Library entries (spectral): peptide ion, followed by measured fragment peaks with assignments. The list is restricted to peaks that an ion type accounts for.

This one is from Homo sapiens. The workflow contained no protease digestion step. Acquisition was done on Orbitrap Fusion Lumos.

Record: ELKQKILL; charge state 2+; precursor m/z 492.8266
132.10 0.123 (y1)
215.14 0.330 (a2)
227.18 0.066 (y2-H2O)
243.13 0.067 (b2)
245.19 0.439 (y2)
481.28 0.063 (b4-H2O)
486.36 0.080 (y4)
609.37 0.180 (b5-H2O)
614.42 0.169 (y5)
722.45 0.834 (b6-H2O)
725.49 0.090 (y6-NH3)
740.47 0.280 (b6)
742.51 0.536 (y6)
825.55 0.176 (a7)
835.54 1.000 (b7-H2O)
853.55 0.321 (b7)
855.60 0.226 (y7)
ID confidence: fairly high, 90%
Other candidates: EIKKQLLL - very low, 5%

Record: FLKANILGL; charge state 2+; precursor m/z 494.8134
120.08 0.166 (imm. F)
132.10 0.245 (y1)
171.11 0.070 (y2-H2O)
189.12 0.570 (y2)
233.16 0.191 (a2)
261.16 0.036 (b2)
299.17 0.050 (internal-ANI)
302.21 0.062 (y3)
341.22 0.030 (internal-NIL)
389.25 0.020 (b3)
412.25 0.050 (internal-ANIL)
427.26 0.166 (internal-LKAN)
460.29 0.028 (b4)
557.31 0.020 (b5-NH3)
574.33 0.209 (b5)
659.42 0.310 (a6)
669.40 0.020 (b6-H2O)
670.39 0.112 (b6-NH3)
687.42 1.000 (b6)
728.46 0.323 (y7)
772.51 0.161 (a7)
783.48 0.065 (b7-NH3)
800.50 0.358 (b7)
841.55 0.070 (y8)
857.52 0.242 (b8)
ID confidence: high, 99%

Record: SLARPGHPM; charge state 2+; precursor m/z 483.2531
110.07 0.023 (imm. H)
173.13 0.088 (a2)
201.12 0.029 (b2)
247.11 0.640 (y2)
292.14 0.015 (internal-PGH)
411.23 0.010 (b4-NH3)
428.26 0.076 (b4)
474.25 0.014 (precursor-H2O^2+)
538.25 0.036 (y5)
582.34 0.068 (b6)
691.40 0.496 (a7)
694.34 0.016 (y6)
702.36 0.050 (b7-NH3)
719.39 1.000 (b7)
748.35 0.021 (y7-NH3)
765.38 0.070 (y7)
816.44 0.039 (b8)
965.50 0.411 (precursor)
ID confidence: high, 99%

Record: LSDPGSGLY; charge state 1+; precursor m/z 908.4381
182.08 0.040 (y1)
224.10 0.087 (internal-PGS-H2O)
240.13 0.034 (internal-SGL-H2O)
242.11 0.252 (internal-PGS)
258.14 0.113 (internal-SGL)
270.11 0.056 (internal-DPG)
295.16 0.039 (y2)
299.13 0.297 (internal-PGSG)
315.17 0.085 (internal-GSGL)
316.15 0.046 (b3)
357.14 0.085 (internal-SDPG)
412.22 0.526 (internal-PGSGL)
439.22 0.023 (y4)
452.21 0.057 (b5-H2O)
470.22 0.056 (b5)
539.25 0.071 (b6-H2O)
557.26 0.111 (b6)
575.28 0.138 (y6-H2O)
593.29 1.000 (y6)
596.27 0.146 (b7-H2O)
614.28 0.306 (b7)
690.31 0.025 (y7-H2O)
699.37 0.025 (a8)
708.32 0.058 (y7)
709.35 0.101 (b8-H2O)
727.36 0.226 (b8)
ID confidence: high, 99%